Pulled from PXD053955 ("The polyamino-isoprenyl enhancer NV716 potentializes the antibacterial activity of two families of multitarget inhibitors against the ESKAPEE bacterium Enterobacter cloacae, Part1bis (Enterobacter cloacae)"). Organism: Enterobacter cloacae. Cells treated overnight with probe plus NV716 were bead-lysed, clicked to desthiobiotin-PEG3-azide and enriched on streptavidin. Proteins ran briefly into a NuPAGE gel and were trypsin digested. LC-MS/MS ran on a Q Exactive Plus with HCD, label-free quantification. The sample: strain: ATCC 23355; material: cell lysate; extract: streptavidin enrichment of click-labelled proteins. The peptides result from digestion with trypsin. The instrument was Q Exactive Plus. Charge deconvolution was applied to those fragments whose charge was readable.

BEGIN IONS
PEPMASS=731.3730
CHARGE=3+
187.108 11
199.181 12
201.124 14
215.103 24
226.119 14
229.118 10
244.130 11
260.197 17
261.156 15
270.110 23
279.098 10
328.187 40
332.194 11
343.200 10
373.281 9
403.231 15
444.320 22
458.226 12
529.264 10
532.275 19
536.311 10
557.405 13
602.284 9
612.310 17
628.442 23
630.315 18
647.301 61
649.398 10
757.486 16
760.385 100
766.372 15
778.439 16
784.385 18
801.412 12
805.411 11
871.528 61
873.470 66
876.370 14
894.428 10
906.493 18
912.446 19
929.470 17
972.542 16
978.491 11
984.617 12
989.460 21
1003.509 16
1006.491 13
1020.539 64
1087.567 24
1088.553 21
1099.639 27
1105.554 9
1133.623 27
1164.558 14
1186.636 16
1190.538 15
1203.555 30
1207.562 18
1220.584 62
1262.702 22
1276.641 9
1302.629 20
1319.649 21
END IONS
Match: KDEEGK[+43.0058]YLVDVILDEAANK
ID confidence: 70%
Also possible: K[+43.0058]DEEGKYLVDVILDEAANK, probability 15%
Measured neutral mass: 2191.097 Da
Peak identities (top candidate):
261.156 y2
332.194 y3
403.231 y4
532.275 y5
647.301 y6
760.385 y7
873.470 y8
972.542 y9
1087.567 y10
1186.636 y11
244.130 b2
1006.491 b8
1105.554 b9
1220.584 b10
1319.649 b11
226.119 b2-H2O
876.370 b7-NH3
989.460 b8-NH3
1203.555 b10-NH3
602.284 b10-NH3(2+)
1302.629 b11-NH3
978.491 a8
187.108 internal VD-CO
201.124 internal LD-CO
215.103 internal VD
229.118 internal LD
328.187 internal LVD